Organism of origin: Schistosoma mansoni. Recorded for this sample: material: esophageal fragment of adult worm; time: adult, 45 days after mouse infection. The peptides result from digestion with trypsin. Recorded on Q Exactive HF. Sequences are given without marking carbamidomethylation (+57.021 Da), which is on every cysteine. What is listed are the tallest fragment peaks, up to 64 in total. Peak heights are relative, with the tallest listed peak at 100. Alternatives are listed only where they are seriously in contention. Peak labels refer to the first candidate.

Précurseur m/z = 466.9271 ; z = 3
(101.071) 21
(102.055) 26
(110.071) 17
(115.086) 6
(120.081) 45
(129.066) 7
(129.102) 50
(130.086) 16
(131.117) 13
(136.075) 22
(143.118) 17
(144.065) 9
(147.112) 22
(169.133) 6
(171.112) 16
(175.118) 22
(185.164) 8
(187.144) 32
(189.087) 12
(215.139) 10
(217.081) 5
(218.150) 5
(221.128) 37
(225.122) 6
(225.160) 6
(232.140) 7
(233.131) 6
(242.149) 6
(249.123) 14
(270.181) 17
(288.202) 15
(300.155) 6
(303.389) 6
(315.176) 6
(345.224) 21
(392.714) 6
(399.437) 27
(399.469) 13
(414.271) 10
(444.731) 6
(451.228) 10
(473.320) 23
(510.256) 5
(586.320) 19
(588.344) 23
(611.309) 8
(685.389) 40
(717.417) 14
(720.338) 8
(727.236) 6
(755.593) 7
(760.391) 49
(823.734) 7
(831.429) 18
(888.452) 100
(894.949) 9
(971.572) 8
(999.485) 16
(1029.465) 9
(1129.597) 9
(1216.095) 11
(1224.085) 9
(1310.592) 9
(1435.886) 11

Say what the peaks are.
ion	m/z
y9	888.452
y7	760.391
y4	473.320
y5	588.344
y1	175.118
Imm-Q	101.071
y3	345.224
y8	831.429
a2	143.118
b3	270.181
b2	171.112
y10-NH3	999.485
y11	1129.597
y2	232.140
y9 2+	444.731

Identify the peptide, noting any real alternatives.
LGVLQGAGDDKLGR
Assignment confidence: very high, 99%
Other contenders: none close

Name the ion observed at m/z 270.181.
The m/z 270.181 peak is b3, meaning the first 3 residues (LGV), charge 1+.

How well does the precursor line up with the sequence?
Calc. m/z 466.9282, error -2.3 ppm.

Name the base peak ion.
The signal at m/z 888.452 corresponds to y9, namely the last 9 residues (GAGDDKLGR), charge 1+.